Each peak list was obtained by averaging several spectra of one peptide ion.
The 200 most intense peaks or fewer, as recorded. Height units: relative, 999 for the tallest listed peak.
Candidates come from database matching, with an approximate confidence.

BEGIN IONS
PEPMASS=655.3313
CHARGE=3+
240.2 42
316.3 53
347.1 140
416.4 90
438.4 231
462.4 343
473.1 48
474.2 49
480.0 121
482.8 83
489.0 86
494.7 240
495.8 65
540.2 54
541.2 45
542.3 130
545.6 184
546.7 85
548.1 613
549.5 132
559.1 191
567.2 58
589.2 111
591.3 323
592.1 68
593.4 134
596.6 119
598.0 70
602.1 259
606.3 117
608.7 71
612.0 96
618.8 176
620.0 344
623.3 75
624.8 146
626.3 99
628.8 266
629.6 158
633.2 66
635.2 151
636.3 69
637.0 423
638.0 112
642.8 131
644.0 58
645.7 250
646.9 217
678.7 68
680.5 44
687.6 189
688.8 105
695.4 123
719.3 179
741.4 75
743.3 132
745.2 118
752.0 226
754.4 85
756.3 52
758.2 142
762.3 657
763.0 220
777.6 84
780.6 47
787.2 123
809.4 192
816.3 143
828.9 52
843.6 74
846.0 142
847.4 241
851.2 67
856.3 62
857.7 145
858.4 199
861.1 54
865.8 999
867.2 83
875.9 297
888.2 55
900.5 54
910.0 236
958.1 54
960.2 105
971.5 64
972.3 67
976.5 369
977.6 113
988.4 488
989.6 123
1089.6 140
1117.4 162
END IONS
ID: LC(cam)FQNVLLEQQEDISK
Reliability: high
Modifications: carbamidomethylation on C2
Monoisotopic mass: 1962.9721 Da
Intensity explained: 42%
From protein: TATA-binding protein-associated factor mot1 (mot1, O43065)
Position in protein: 657-672
Assigned peaks:
347.1: y3
462.4: y4
489.0: y8++
494.7: b8++
545.6: y9++
591.3: y5
602.1: y10++
623.3: b10++
687.6: b11++
719.3: y6
752.0: b12++
762.3: b6
809.4: b13++
846.0: y14++
847.4: y7
858.4: b7-NH3
865.8: b14++
900.5: b15-H2O++
971.5: b8-NH3
976.5: y8
977.6: y8 isotope
988.4: b8
989.6: b8 isotope
1089.6: y9
1117.4: b9

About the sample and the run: Sample from Schizosaccharomyces pombe. The fragments were produced by CID. Low-resolution MS/MS; allow 0.5 m/z on fragment masses.